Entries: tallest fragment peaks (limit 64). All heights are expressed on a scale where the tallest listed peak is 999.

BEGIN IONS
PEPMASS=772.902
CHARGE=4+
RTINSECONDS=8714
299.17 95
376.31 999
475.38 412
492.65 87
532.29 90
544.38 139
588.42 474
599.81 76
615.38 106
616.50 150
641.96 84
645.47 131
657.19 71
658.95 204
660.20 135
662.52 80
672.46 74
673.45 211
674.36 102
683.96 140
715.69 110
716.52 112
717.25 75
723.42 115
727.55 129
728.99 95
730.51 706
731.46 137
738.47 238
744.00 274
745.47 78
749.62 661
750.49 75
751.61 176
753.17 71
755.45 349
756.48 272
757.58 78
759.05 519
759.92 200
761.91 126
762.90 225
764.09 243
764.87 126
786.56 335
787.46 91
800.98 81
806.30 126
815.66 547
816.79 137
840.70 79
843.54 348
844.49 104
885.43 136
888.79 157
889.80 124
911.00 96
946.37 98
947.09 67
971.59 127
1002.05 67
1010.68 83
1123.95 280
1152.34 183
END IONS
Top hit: (tmt)-VESGALGPEENFLSLDDILMSHEK(tmt)
ID confidence: 99%
Modifications: a TMT 6/10/11-plex tag on the N-terminus and a TMT 6/10/11-plex tag on K24; Molecular formula: C130[13C]8H220N30[15N]2O45S; Intensity explained: 47%; Backbone bonds with an ion: 11 of 23; Source protein: DNA replication complex GINS protein PSF3 (GINS3, Q9BRX5); Order taken from the database: V1-A5, N11-F12, D16-E23
Peak annotations:
m/z 376.31: y1
m/z 658.95: y9^2
m/z 715.69: y10^2
m/z 759.05: y11^2
m/z 815.66: y12^2
m/z 946.37: y14^2
m/z 1010.68: y15^2
m/z 717.25: y16^3
m/z 1123.95: y17^2
m/z 749.62: y17^3
m/z 1152.34: y18^2
m/z 673.45: b5
m/z 786.56: b6
m/z 843.54: b7
m/z 730.51: b12^2
m/z 645.47: a5
m/z 674.36: b5 isotope
m/z 787.46: b6 isotope
m/z 844.49: b7 isotope

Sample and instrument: Species of origin: Homo sapiens. Cleaved with trypsin. Instrument: Orbitrap Fusion Lumos (fragmentation by CID). Fragments were measured at unit resolution, so match them within 0.5 m/z.